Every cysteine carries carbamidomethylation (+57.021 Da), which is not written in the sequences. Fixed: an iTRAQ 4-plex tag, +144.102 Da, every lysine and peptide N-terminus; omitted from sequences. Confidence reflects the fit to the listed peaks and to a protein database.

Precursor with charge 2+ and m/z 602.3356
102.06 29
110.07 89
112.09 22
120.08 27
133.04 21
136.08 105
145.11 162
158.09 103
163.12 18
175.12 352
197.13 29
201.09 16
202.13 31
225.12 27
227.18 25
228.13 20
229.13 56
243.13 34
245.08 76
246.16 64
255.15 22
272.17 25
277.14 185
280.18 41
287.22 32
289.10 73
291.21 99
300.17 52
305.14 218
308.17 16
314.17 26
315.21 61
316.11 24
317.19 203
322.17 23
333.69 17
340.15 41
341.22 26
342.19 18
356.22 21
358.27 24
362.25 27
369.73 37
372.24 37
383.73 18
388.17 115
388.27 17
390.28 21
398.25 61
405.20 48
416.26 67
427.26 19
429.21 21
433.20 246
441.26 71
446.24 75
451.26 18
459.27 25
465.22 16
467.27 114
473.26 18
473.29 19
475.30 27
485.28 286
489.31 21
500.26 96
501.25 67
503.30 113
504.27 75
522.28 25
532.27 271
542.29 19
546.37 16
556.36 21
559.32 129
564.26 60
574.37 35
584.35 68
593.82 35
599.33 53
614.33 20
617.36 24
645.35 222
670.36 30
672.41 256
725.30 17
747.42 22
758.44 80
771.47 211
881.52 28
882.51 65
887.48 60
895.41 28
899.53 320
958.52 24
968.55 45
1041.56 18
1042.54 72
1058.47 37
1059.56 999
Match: CQVLLEAAR, probability 0.99
Monoisotopic mass: 1202.6563 Da
Precursor mass error: +0.3 ppm
Backbone bonds with an ion: 8 of 8
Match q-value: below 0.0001
Protein: 4-trimethylaminobutyraldehyde dehydrogenase (Aldh9a1, Q9JLJ2)
Residues: 74-82
Fragment ions: 102.06 = immonium E, 112.09 = immonium R-NH3, 133.04 = immonium C(cam), 145.11 = cleaved tag, 158.09 = y1-NH3, 175.12 = y1, 201.09 = int(EA), 225.12 = int(LE-H2O), 227.18 = int(LL), 228.13 = int(QV), 229.13 = y2-NH3, 243.13 = int(LE), 246.16 = y2, 277.14 = a1, 300.17 = y3-NH3, 305.14 = b1, 314.17 = int(LEA), 317.19 = y3, 341.22 = int(QVL), 356.22 = int(LLE), 405.20 = a2, 427.26 = int(LLEA), 429.21 = y4-NH3, 433.20 = b2, 446.24 = y4, 504.27 = a3, 532.27 = b3, 542.29 = y5-NH3, 559.32 = y5, 593.82 = parent-NH3++, 617.36 = a4, 645.35 = b4, 672.41 = y6, 758.44 = b5, 771.47 = y7, 881.52 = y8-H2O, 882.51 = y8-NH3, 887.48 = b6, 899.53 = y8, 958.52 = b7

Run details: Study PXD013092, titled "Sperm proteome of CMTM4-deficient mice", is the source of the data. Sample organism: Mus musculus. Pooled sperm proteins reduced with DTT, alkylated with iodoacetamide, trypsin digested overnight, iTRAQ labelled; analysed on a Q Exactive. The sample: material: sperm; itraq mix: Cmtm4 knockout and wild type. enzyme=trypsin. Acquisition instrument: Q Exactive.